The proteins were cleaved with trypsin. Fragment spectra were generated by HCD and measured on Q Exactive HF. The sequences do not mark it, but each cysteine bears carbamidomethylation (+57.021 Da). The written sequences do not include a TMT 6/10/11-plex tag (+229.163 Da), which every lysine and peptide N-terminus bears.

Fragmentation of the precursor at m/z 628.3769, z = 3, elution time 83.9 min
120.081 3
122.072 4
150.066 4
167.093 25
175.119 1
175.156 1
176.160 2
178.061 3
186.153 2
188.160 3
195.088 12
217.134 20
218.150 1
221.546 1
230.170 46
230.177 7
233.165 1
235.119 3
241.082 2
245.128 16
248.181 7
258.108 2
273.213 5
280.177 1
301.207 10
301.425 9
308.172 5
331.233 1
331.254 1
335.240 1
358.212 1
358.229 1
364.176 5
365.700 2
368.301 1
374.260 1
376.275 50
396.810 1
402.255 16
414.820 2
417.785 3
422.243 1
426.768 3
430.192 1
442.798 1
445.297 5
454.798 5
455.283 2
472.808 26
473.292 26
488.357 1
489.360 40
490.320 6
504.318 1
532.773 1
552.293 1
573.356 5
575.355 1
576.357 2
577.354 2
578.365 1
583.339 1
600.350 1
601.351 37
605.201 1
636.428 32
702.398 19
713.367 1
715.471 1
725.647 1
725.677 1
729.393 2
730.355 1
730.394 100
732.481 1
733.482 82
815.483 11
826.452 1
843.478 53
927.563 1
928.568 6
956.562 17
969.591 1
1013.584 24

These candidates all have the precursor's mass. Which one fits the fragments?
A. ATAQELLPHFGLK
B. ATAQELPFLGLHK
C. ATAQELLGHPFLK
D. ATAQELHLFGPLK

Answer: C

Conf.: secure, 99%
Fragment matches: 730.394 b5 | 733.482 y4 | 843.478 b6 | 376.275 y1 | 230.170 intact tag | 489.360 y2 | 601.351 b4 | 636.428 y3 | 473.292 b3 | 167.093 int GH-28 | 1013.584 b8 | 217.134 int PF-28 | 702.398 a5 | 956.562 b7 | 402.255 b2 | 245.128 int PF | 195.088 int GH | 815.483 a6 | 301.207 b1 | 928.568 a7 | 273.213 a1 | 445.297 a3 | 573.356 a4 | 308.172 int LGH | 235.119 int HP | 120.081 imm. F | 258.108 int QE | 455.283 b3-18 | 358.212 int PFL | 715.471 y4-18 | 374.260 a2 | 713.367 b5-17 | 430.192 int TAQE | 927.563 y6 | 826.452 b6-17 | 583.339 b4-18